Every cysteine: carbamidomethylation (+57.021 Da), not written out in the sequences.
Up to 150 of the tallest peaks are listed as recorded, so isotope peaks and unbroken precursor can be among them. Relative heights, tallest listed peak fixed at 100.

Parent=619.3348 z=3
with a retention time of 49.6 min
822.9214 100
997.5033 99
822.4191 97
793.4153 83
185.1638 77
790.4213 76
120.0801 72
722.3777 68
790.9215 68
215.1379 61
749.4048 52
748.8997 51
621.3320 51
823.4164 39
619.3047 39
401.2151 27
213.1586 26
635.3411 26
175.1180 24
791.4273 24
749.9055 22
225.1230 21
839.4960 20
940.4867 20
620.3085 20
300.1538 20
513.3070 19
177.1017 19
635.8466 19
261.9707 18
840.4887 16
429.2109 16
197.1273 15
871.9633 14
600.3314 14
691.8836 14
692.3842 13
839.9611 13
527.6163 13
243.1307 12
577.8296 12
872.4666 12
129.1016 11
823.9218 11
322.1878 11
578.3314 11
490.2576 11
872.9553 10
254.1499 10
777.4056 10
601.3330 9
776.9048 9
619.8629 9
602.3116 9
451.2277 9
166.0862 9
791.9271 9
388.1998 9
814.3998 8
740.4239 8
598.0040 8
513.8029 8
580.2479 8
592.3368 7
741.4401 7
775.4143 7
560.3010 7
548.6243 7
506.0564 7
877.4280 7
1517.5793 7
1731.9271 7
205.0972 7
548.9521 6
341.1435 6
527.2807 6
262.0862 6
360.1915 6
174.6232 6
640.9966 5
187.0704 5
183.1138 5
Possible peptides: {"LVM(ox)NLDEIREILPER": 0.99}
Modified residues: oxidation on M3
Formula: C80H138N22O26S
Calculated mass: 1854.9873 Da
Precursor error: -2.6 ppm
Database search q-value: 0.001
Protein's organism: Caenorhabditis elegans
Precursor neutral mass: 1854.983 Da
Order taken from the database: I8-L12, P13-E14
Peak labels: 175.1180 y1, 185.1638 a2, 213.1586 b2, 360.1915 b3, 401.2151 y3, 513.3070 y8(2+), 577.8296 y9(2+), 578.3314 y9(2+) iso1, 598.0040 parent-CH4SO(3+), 635.3411 y10(2+), 635.8466 y10(2+) iso1, 691.8836 y11(2+), 692.3842 y11(2+) iso1, 748.8997 y12(2+), 749.4048 y12(2+) iso1, 749.9055 y12(2+) iso2, 790.4213 y13-CH4SO(2+), 790.9215 y13-CH4SO(2+) iso1, 791.4273 y13-CH4SO(2+) iso2, 791.9271 y13-CH4SO(2+) iso3, 822.4191 y13(2+), 822.9214 y13(2+) iso1, 823.4164 y13(2+) iso2, 823.9218 y13(2+) iso3, 839.9611 y14-CH4SO(2+), 871.9633 y14(2+), 872.4666 y14(2+) iso1

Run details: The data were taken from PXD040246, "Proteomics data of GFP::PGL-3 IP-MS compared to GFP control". The specimen is from Caenorhabditis elegans. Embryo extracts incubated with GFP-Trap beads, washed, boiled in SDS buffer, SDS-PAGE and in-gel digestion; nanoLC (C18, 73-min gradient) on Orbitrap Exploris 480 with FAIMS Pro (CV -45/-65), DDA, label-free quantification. Sample conditions: material: embryos; treatment: heat stress (26 °C); extract: GFP-Trap immunoprecipitation. The protease used was trypsin. The instrument was Orbitrap Exploris 480, and the fragmentation method was HCD.